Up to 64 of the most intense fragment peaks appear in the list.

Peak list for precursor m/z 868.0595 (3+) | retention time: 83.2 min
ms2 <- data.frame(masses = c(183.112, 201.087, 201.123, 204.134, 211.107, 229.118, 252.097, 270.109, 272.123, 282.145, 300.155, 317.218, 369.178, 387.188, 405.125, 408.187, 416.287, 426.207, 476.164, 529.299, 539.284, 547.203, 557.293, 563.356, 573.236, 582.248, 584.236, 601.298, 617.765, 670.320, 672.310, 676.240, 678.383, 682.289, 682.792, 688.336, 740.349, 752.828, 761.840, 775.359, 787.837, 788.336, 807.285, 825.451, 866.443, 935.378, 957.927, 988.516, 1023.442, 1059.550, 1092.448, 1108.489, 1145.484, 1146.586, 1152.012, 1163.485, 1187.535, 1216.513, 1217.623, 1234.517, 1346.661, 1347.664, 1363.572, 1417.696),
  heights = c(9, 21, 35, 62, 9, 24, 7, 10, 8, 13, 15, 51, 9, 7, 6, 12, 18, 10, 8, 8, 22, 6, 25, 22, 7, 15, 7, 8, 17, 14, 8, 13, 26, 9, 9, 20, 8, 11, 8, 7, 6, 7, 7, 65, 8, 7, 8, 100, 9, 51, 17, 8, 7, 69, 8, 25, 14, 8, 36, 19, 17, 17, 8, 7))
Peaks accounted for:
- y2 +GK, 204.13
- y3 +I, 317.22
- y4 +V, 416.29
- y5 +F, 563.36
- y6 +D, 678.38
- y7 +F, 825.45
- y8 +Y, 988.52
- y9 +A, 1059.55
- y10 +S, 1146.59
- y11 +A, 1217.62
- y18++, 957.93
- y19++ +M, 1023.44
- y21++ +GL, 1108.49
- y22++ +S, 1152.01
- y23++ +A, 1187.54
- b2 +EV, 229.12
- b3 +A, 300.16
- b4 +S, 387.19
- b6 +GL, 557.29
- b7 +M, 688.34
- b8 +S, 775.36
- b11 +SDD, 1092.45
- b12 +A, 1163.49
- b13 +A, 1234.52
- b2-H2O, 211.11
- b3-H2O, 282.15
- b4-H2O, 369.18
- b6-H2O, 539.28
- b7-H2O, 670.32
- b12-H2O, 1145.48
- b13-H2O, 1216.51
- a2, 201.12
- a6, 529.30
- internal SSDD, 405.13
- internal YFDF, 573.24
Matches:
- EVASGLMSSDDAAEASAYFDFVIGK with a sodium ion in place of a proton (+21.982 Da) (unlocalised)	90%
Protein match: Allophycocyanin alpha chain (apcA, Q01951); Species: Synechocystis sp.; Observed mass: 2601.157 Da

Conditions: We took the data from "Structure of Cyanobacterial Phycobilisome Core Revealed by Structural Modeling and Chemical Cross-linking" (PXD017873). This sample is of Synechocystis sp. PCC 6803 substr. GT-S origin. Digestion protease: trypsin. MS/MS acquired on Q Exactive HF.